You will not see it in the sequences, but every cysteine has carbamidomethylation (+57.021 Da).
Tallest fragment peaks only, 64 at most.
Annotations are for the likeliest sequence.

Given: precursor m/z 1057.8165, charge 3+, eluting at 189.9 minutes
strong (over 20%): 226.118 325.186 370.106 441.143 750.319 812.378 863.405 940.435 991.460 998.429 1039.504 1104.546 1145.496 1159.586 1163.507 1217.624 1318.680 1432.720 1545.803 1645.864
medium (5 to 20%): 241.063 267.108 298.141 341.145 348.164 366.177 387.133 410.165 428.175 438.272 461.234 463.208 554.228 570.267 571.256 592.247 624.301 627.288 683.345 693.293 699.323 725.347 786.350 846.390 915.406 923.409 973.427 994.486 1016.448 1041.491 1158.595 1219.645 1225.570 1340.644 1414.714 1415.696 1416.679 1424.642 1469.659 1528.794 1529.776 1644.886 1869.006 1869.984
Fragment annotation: 461.234 y4+; 624.301 y5+; 725.347 y6+; 812.378 y7+; 940.435 y8+; 1039.504 y9+; 1225.570 y10+; 267.108 b2+; 366.177 b3+; 699.323 b5+; 786.350 b6+; 915.406 b7+; 1016.448 b8+; 1163.507 b9+; 923.409 y8-NH3+; 348.164 b3-H2O+; 998.429 b8-H2O+; 1145.496 b9-H2O+; 341.145 PNE internal; 428.175 PNES internal
Leading candidate: HEVWFSETFPNESIENWVQSTYNAEK
Reliability: 0.99
PTMs: none
Formula: C144H199N35O47
Cleavages seen: 14 of 25
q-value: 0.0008
Order taken from the database: H1-E2, W4-F5, P10-N16, N23-K26

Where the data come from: The biological source of the sample is Schistosoma mansoni. Recorded for this sample: material: male posterior third (back end); time: adult, 45 days after mouse infection; sex: male. The proteins had been digested by trypsin.